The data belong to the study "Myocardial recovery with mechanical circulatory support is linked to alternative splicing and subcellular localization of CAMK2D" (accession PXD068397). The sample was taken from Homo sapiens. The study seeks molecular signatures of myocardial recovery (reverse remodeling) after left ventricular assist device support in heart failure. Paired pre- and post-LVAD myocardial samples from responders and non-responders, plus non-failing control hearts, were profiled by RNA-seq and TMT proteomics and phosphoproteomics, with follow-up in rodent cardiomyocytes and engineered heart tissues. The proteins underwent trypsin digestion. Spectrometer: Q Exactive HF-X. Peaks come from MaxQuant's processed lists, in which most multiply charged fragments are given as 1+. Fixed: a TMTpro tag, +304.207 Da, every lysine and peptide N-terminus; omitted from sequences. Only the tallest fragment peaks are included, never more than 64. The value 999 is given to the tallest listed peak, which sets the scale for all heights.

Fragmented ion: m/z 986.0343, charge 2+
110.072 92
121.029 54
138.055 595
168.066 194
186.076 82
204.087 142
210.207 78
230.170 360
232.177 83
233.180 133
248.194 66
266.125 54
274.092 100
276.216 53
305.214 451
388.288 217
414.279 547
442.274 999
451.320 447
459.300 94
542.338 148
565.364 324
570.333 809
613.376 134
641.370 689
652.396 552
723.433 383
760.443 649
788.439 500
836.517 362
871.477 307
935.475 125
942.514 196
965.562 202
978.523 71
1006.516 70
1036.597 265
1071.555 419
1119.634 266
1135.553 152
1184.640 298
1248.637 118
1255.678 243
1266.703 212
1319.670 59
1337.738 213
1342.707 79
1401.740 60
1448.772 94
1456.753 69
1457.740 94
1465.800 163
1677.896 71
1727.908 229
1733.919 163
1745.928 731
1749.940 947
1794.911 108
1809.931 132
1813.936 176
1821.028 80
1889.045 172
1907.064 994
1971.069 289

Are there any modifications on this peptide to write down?
Yes, the peptide is modified: oxidation on M5.

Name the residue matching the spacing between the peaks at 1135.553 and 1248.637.
The gap amounts to 113.084; the matching residue is leucine or isoleucine (L/I) at residue mass 113.084.

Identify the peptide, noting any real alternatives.
HQAFM[Oxidation]AELASNK [99%]

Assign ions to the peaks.
- 110.072: Imm-H
- 305.214: tag ion
- 414.279: a1
- 442.274: b1
- 451.320: y1
- 542.338: a2
- 565.364: y2
- 570.333: b2
- 613.376: a3
- 641.370: b3
- 652.396: y3
- 723.433: y4
- 760.443: a4
- 788.439: b4
- 836.517: y5
- 871.477: b5-CH4SO
- 935.475: b5
- 942.514: b6-CH4SO
- 965.562: y6
- 978.523: a6
- 1006.516: b6
- 1036.597: y7
- 1071.555: b7-CH4SO
- 1119.634: y8-CH4SO
- 1135.553: b7
- 1184.640: b8-CH4SO
- 1248.637: b8
- 1255.678: b9-CH4SO
- 1266.703: y9-CH4SO
- 1319.670: b9
- 1337.738: y10-CH4SO
- 1342.707: b10-CH4SO
- 1401.740: y10
- 1456.753: b11-CH4SO
- 1465.800: y11-CH4SO
- 1971.069: precursor

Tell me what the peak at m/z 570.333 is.
The ion b2 accounts for m/z 570.333: the first 2 residues (HQ), charge 1+.

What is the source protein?
Spectrin beta chain, non-erythrocytic 1 (SPTBN1, Q01082), residues 1316 to 1327.

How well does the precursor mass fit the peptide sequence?
With a calculated m/z of 986.0343, the error comes to 0.0 ppm.

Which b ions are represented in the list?
b1, b2, b3, b4, b5, b6, b7, b8 and b9.